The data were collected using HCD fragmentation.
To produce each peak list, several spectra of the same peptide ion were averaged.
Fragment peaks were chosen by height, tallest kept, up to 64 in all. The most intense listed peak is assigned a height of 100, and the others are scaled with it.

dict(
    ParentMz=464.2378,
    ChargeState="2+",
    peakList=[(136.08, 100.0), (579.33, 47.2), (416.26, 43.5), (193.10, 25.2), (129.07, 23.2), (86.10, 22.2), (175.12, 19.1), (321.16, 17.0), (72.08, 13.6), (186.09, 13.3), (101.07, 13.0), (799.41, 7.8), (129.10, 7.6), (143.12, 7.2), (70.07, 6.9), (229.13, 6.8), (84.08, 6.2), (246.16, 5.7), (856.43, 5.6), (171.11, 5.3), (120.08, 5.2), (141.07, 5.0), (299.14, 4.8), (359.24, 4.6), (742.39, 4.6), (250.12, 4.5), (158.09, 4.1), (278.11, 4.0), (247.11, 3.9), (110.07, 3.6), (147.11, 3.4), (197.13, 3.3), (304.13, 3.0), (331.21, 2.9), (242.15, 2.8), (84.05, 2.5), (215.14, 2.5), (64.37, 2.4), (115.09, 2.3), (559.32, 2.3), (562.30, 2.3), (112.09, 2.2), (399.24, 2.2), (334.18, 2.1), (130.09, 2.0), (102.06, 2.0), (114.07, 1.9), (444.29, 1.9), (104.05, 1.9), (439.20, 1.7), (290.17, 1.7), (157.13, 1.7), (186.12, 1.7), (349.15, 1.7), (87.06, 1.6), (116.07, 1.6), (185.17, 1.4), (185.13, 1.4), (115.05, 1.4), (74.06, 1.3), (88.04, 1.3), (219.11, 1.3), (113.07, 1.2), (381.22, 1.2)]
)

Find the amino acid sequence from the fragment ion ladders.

Given a precursor m/z of 464.2378 and a charge of 2+, the neutral mass equals 926.461 Da.

The y ions, taken from the C-terminus, build up from water plus a proton (19.018):
y1 175.12: +156.10 = R
y2 246.16: +71.04 = A
y3 359.24: +113.08 = L/I
y4 416.26: +57.02 = G
y5 579.33: +163.07 = Y
y6 742.39: +163.06 = Y
y7 799.41: +57.02 = G
y8 856.43: +57.02 = G
The whole peptide (MH+) lies 71.04 above the last y ion, matching A

Reading from the N-terminal end, the b series starts at a proton (1.007):
b 129.07: +128.06 = a gap, perhaps Q, or A + G
b 186.09: +57.02 = G
b 349.15: +163.06 = Y

So the match is AGGYYGLAR, and its mass works out to 926.461 Da. These steps cannot tell L from I.

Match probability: 99%
Annotation:
86.10: L/I immonium
87.06: internal-GG-CO
101.07: a2
112.09: R-NH3 immonium
115.05: internal-GG
129.07: b2
136.08: Y immonium
143.12: internal-GL-CO
157.13: internal-LA-CO
158.09: a3
171.11: internal-GL
175.12: y1
185.13: internal-LA
186.09: b3
229.13: y2-NH3
242.15: internal-GLA
246.16: y2
278.11: internal-GGY
290.17: y5(2+)
321.16: a4
334.18: internal-YGL
349.15: b4
359.24: y3
399.24: y4-NH3
416.26: y4
562.30: y5-NH3
579.33: y5
742.39: y6
799.41: y7
856.43: y8